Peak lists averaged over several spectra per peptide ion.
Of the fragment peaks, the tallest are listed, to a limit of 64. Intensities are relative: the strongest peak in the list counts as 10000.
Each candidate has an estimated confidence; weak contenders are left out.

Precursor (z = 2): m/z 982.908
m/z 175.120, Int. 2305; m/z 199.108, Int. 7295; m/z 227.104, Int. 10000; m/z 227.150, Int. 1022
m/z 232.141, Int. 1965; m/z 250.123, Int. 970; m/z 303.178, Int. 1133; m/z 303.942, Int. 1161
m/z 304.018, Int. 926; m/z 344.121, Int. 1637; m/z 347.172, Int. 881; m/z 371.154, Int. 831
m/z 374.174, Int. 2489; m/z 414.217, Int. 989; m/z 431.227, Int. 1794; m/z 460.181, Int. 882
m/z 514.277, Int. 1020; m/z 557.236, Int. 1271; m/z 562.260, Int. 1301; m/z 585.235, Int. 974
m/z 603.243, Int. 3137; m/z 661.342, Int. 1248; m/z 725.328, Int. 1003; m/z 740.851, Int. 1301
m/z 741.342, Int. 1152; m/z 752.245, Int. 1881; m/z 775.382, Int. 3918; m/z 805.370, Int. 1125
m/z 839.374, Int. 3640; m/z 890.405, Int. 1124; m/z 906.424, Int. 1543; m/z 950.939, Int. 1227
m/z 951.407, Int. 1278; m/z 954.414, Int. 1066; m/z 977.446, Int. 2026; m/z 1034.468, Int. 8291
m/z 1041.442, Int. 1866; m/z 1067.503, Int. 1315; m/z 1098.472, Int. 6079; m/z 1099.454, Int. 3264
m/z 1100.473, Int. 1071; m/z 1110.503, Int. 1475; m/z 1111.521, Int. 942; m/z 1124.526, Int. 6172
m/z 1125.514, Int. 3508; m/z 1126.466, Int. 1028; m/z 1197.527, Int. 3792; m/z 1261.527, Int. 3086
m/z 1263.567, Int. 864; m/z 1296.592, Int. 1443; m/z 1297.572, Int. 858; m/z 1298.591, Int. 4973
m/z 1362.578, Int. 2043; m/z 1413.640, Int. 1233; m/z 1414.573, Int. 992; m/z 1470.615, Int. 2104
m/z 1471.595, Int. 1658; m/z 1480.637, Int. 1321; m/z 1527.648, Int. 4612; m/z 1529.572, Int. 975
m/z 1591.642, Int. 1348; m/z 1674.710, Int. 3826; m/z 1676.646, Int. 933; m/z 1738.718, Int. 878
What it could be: {"PEFGGDTYGSDNFM[+15.9949]QQR": 0.99}
Modifications: oxidation on M14
Formula: C83H117N23O31S
Protein match: Outer membrane porin C (ompC, P06996)
Stretches of unproven order: P1-E2, G4-D6, N12-Q15
Fragment ions: 175.12 y1; 199.11 a2; 227.10 b2; 303.18 y2; 374.17 b3; 414.22 y3-NH3; 514.28 y4-CH4SO; 585.24 b6-H2O; 603.24 b6; 661.34 y5-CH4SO; 775.38 y6-CH4SO; 839.37 y6; 890.41 y7-CH4SO; 954.41 y7; 977.45 y8-CH4SO; 1034.47 y9-CH4SO; 1041.44 y8; 1098.47 y9; 1197.53 y10-CH4SO; 1261.53 y10; 1298.59 y11-CH4SO; 1362.58 y11; 1470.62 y13-CH4SO; 1471.60 y13-CH4SO isotope; 1527.65 y14-CH4SO; 1591.64 y14; 1674.71 y15-CH4SO; 1738.72 y15

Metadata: The sample was sourced from Escherichia coli. Fragmentation by HCD.